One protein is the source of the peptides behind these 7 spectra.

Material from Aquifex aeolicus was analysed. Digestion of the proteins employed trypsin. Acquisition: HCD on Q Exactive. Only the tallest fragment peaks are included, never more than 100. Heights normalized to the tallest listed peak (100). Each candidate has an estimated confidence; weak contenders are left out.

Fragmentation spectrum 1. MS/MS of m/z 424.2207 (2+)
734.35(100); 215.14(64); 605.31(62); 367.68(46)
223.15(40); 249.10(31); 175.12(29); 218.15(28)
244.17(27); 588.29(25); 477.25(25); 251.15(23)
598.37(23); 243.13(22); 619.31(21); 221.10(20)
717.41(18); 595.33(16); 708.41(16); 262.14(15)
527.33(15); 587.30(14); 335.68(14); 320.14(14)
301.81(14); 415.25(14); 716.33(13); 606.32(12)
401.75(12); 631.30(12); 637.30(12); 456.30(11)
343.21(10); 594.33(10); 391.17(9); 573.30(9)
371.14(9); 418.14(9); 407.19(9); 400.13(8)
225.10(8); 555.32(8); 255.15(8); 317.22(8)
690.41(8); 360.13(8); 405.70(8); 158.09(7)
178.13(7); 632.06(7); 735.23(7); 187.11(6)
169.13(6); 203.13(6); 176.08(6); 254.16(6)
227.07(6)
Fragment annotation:
ion	m/z
y2+	218.15
y3+	317.22
y4+	477.25
y5+	605.31
y6+	734.35
y6++	367.68
b2+	243.13
a2+	215.14
internal EQC[+57.0215]-H2O	400.13
internal EQC[+57.0215]	418.14
Top candidate: IEQC[+57.0215]VAK
Certainty: 98%
Also possible: n/a

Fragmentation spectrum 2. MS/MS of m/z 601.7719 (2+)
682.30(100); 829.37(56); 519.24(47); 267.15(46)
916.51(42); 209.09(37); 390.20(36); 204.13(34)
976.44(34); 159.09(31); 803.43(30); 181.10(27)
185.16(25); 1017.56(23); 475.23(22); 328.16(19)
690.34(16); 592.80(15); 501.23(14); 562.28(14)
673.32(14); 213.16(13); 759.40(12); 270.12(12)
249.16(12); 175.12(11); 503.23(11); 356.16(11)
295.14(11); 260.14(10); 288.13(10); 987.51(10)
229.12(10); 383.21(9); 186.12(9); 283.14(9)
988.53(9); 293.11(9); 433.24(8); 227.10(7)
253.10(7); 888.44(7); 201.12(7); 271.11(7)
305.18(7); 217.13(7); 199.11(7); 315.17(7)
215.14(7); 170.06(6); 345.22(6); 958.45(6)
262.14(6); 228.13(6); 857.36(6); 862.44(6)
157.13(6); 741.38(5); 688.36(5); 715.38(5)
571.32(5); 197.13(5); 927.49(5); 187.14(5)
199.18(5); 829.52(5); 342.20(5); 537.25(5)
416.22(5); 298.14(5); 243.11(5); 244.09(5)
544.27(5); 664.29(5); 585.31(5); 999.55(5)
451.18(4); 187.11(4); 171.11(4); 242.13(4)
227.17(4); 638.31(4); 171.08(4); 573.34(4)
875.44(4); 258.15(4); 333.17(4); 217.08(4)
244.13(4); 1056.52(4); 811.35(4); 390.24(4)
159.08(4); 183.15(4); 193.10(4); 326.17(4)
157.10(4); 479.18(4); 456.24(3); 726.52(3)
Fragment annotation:
ion	m/z
y2+	204.13
y3+	333.17
y4+	390.20
y5+	519.24
y6+	682.30
y7+	829.37
y8+	976.44
y9++	537.25
b2+	227.10
y2-H2O+	186.12
y2-NH3+	187.11
y3-H2O+	315.17
y5-H2O+	501.23
y6-H2O+	664.29
y7-H2O+	811.35
b2-H2O+	209.09
b3-H2O+	356.16
b4-H2O+	503.23
a2+	199.11
internal GEG	244.09
Top candidate: EPFFYEGEGK
Certainty: 99%
Also possible: n/a

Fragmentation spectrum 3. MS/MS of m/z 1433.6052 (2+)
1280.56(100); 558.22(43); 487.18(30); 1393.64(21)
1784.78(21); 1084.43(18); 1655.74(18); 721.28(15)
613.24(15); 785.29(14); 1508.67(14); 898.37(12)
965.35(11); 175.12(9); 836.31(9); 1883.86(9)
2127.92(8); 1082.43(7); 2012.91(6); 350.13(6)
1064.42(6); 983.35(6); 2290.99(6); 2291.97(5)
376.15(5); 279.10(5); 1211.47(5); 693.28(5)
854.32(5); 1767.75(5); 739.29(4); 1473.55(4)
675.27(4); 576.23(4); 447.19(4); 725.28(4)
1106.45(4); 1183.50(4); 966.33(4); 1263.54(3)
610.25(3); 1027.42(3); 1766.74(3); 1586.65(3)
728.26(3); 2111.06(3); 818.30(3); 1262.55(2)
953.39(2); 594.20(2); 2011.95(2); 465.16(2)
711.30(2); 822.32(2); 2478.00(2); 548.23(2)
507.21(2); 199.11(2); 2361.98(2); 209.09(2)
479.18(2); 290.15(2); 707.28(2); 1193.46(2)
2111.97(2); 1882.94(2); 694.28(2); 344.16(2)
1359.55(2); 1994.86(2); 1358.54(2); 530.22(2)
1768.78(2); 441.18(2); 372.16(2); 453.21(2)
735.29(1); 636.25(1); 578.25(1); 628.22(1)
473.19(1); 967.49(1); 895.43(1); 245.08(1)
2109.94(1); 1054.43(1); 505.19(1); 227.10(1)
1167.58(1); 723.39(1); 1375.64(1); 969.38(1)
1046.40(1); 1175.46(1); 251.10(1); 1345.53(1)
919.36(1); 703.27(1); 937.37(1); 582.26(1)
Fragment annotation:
ion	m/z
y1+	175.12
y2+	290.15
y3+	453.21
y4+	613.24
y5+	728.26
y6+	785.29
y7+	898.37
y8+	1027.42
y9+	1084.43
y10+	1183.50
y11+	1280.56
y12+	1393.64
y13+	1508.67
y14+	1655.74
y15+	1784.78
y16+	1883.86
y17+	2012.91
y18+	2127.92
y19+	2290.99
b2+	227.10
b4+	505.19
b5+	576.23
b6+	739.29
b7+	854.32
b8+	983.35
b9+	1082.43
b10+	1211.47
b11+	1358.54
b12+	1473.55
b13+	1586.65
y11-H2O+	1262.55
y11-NH3+	1263.54
y12-H2O+	1375.64
y15-NH3+	1767.75
y17-H2O+	1994.86
b2-H2O+	209.09
b3-H2O+	372.16
b4-H2O+	487.18
b5-H2O+	558.22
b6-H2O+	721.28
b7-H2O+	836.31
b8-H2O+	965.35
b9-H2O+	1064.42
b10-H2O+	1193.46
a2+	199.11
a5+	548.23
a6+	711.30
a9+	1054.43
internal DE	245.08
internal YD-CO	251.10
internal YD	279.10
internal YDA	350.13
internal PYD	376.15
internal PYDA	447.19
internal DAYD	465.16
internal DEVE	473.19
internal AYDE	479.18
internal YDEV	507.21
internal PYDAY	610.25
internal PYDAYD	725.28
b11+ 13C	1359.55
Top candidate: EPYDAYDEVEFDIPVGEIGDC[+57.0215]YDR
Certainty: 99%
Also possible: n/a

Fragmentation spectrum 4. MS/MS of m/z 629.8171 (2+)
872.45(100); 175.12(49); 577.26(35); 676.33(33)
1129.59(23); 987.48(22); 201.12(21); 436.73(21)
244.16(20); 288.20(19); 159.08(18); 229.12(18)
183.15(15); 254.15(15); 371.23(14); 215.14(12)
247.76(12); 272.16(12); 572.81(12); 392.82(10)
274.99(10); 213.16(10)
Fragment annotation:
ion	m/z
y1+	175.12
y5+	577.26
y6+	676.33
y8+	872.45
y8++	436.73
y9+	987.48
b2+	159.08
b3+	272.16
b3-H2O+	254.15
a3+	244.16
internal SI	201.12
internal ID	229.12
Top candidate: ASIDPVVGETDR
Certainty: 99%
Also possible: n/a

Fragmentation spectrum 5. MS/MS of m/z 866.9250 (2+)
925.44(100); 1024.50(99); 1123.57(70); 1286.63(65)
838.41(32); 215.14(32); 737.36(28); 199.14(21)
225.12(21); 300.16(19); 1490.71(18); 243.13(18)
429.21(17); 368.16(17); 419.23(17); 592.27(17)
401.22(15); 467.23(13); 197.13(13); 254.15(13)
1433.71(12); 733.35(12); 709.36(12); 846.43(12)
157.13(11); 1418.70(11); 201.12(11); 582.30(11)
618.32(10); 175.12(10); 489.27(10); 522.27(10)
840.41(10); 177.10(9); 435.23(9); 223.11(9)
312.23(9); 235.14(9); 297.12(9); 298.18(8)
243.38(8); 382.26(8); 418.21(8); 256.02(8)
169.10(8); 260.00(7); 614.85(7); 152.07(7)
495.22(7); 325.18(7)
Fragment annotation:
ion	m/z
y1+	175.12
y3+	435.23
y4+	522.27
y7+	737.36
y8+	838.41
y9+	925.44
y10+	1024.50
y11+	1123.57
y12+	1286.63
y13+	1433.71
y14+	1490.71
b2+	243.13
b3+	300.16
b6+	709.36
y3-NH3+	418.21
b2-H2O+	225.12
b4-H2O+	429.21
b5-H2O+	592.27
a2+	215.14
internal VV	199.14
internal GFY	368.16
internal GFYV	467.23
Top candidate: ELGFYVVSTGGTSPYR
Certainty: 90%
Also possible: n/a

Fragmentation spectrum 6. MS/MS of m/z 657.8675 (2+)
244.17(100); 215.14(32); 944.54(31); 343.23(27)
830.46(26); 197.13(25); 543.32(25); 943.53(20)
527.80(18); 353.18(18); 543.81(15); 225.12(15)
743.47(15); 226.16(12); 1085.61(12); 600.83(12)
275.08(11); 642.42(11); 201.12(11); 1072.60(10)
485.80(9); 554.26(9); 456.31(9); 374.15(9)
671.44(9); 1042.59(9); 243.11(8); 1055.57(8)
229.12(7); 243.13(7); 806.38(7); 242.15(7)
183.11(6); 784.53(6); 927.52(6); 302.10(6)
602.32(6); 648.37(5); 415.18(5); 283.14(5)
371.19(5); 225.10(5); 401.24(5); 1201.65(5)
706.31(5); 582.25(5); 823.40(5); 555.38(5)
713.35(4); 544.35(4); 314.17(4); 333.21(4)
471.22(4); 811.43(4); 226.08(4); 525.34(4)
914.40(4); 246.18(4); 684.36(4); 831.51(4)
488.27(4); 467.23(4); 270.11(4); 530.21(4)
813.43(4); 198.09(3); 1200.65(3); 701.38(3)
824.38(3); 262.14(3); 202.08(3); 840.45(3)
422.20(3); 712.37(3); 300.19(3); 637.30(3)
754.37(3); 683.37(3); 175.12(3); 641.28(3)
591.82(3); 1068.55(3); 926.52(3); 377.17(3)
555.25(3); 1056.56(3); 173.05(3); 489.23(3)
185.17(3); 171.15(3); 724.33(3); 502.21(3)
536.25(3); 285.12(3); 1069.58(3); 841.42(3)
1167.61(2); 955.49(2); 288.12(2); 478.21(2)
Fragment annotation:
ion	m/z
y2+	244.17
y3+	343.23
y4+	456.31
y5+	555.38
y6+	642.42
y7+	743.47
y9+	944.54
y10+	1072.60
b2+	243.13
b3+	371.19
y2-H2O+	226.16
y9-H2O+	926.52
y9-NH3+	927.52
y10-NH3+	1055.57
y10-H2O++	527.80
b2-H2O+	225.12
b3-H2O+	353.18
b4-H2O+	467.23
b5-H2O+	554.26
a2+	215.14
internal VP	197.13
internal NS	202.08
internal LQ	242.15
internal QN	243.11
internal SVI	300.19
internal TSVI	401.24
Top candidate: ELQNSTSVIVPK
Certainty: 99%
Also possible: n/a

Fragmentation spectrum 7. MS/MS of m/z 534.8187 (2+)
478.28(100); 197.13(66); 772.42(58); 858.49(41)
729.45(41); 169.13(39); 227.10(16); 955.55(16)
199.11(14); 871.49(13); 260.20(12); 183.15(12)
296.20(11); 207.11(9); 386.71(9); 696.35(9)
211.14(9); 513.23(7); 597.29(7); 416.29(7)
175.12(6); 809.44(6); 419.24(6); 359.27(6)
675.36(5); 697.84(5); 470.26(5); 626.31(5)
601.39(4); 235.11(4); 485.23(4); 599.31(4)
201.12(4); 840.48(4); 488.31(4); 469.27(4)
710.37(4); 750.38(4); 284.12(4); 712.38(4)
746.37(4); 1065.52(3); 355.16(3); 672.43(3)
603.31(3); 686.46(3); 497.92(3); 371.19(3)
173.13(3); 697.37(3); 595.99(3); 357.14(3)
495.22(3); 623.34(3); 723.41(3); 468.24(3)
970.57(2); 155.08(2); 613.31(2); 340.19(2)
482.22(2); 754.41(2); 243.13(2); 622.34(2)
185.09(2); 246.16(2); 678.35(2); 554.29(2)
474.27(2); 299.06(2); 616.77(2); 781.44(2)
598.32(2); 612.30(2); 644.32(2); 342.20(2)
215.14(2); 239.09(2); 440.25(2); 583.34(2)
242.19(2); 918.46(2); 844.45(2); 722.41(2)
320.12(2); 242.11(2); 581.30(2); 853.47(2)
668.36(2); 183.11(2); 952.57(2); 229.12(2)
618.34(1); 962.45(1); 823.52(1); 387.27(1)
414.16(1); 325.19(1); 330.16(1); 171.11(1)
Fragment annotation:
ion	m/z
y2+	260.20
y3+	359.27
y4+	488.31
y5+	601.39
y6+	672.43
y7+	729.45
y8+	858.49
y9+	955.55
y9++	478.28
b2+	211.14
b3+	340.19
b5+	468.24
b7+	710.37
b8+	809.44
y2-H2O+	242.19
y8-H2O+	840.48
y9-H2O++	469.27
a2+	183.15
a5+	440.25
a8+	781.44
internal PEG	284.12
internal LEV	342.20
internal PEGA	355.16
internal EGAL	371.19
internal PEGALE	597.29
Top candidate: LPEGALEVIK
Certainty: 99%
Also possible: n/a

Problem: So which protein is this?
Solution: NADH-quinone oxidoreductase subunit C/D 1 (nuoC1, O66826).

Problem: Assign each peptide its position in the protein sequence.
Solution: ELQNSTSVIVPK (23-34), LPEGALEVIK (377-386), EPYDAYDEVEFDIPVGEIGDCYDR (447-470), IEQCVAK (485-491), EPFFYEGEGK (499-508), ELGFYVVSTGGTSPYR (536-551), ASIDPVVGETDR (582-593).

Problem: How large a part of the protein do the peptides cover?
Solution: They cover 15% of the protein, 91 of its 593 residues.